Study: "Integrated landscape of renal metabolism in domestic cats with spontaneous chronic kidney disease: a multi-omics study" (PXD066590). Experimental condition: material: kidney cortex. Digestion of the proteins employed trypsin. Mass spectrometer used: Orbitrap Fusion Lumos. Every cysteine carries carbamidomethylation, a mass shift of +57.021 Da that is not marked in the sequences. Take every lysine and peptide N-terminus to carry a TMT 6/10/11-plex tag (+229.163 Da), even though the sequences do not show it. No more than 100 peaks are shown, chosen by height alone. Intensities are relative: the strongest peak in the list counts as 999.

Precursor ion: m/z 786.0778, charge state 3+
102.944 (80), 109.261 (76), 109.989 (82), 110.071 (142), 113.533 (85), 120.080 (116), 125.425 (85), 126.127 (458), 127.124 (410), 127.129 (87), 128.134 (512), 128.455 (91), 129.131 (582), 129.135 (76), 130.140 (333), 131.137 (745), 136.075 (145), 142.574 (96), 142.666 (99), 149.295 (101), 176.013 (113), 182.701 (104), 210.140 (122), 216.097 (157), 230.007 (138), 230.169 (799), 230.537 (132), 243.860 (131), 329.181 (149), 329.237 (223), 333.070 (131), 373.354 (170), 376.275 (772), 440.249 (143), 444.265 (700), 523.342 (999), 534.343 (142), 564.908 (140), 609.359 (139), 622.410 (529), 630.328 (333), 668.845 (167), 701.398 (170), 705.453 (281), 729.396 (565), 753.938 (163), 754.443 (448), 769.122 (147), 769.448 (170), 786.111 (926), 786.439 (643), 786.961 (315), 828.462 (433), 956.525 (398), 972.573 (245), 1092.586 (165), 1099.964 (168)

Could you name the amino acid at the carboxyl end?
K (lysine).

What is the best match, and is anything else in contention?
VN[Deamidated]GEVVQSSNTNQM[Oxidation]VFK (prob. 99%)

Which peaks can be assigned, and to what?
y2 523.342, tag ion 230.169, y1 376.275, reporter 131.137, b2 444.265, reporter 129.131, b5 729.396, y3 622.410, reporter 128.134, reporter 126.127, b6 828.462, reporter 127.124, b7 956.525, reporter 130.140, b4 630.328, y4-CH4SO 705.453, b1 329.237, a5 701.398, int. QS 216.097, immonium F 120.080, reporter 127.129, reporter 129.135